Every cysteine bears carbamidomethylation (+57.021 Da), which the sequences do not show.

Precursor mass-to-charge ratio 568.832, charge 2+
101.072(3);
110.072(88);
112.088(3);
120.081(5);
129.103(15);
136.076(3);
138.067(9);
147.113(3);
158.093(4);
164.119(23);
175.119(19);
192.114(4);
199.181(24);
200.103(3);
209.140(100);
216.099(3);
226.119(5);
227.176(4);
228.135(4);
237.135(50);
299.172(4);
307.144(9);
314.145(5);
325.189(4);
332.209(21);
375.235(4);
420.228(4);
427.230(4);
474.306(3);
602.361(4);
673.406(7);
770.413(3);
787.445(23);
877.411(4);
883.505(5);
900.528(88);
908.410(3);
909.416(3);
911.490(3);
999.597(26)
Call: HVLNAQVSIR
Certainty: 99%
Modifications: none | Monoisotopic mass: 1135.6462 Da | Intensity explained: 78% | Bonds covered: 8 of 9 | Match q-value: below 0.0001 | Protein: Zinc finger protein (NCU06439, Q7RYX8) | Order taken from the database: S8-I9
Ion assignments:
* 101.072 = immonium Q
* 110.072 = immonium H
* 112.088 = immonium R-NH3
* 158.093 = y1-NH3
* 175.119 = y1
* 200.103 = int AQ
* 209.140 = a2
* 228.135 = int LN
* 237.135 = b2
* 299.172 = int LNA
* 314.145 = int NAQ
* 332.209 = b3-H2O
* 375.235 = y3
* 427.230 = int LNAQ
* 474.306 = y4
* 602.361 = y5
* 673.406 = y6
* 770.413 = y7-NH3
* 787.445 = y7
* 883.505 = y8-NH3
* 900.528 = y8
* 999.597 = y9

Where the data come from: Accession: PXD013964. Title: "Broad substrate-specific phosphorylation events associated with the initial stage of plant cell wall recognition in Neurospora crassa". In terms of species, the sample is from Neurospora crassa. Sample details: strain: FGSC 2489; genotype: wild type; medium: Vogel's salts, pre-grown on 2% sucrose; treatment: cellobiose; dose: 0.5%; time: 2 minute. Cleavage enzyme: trypsin. Spectra were acquired on Q Exactive.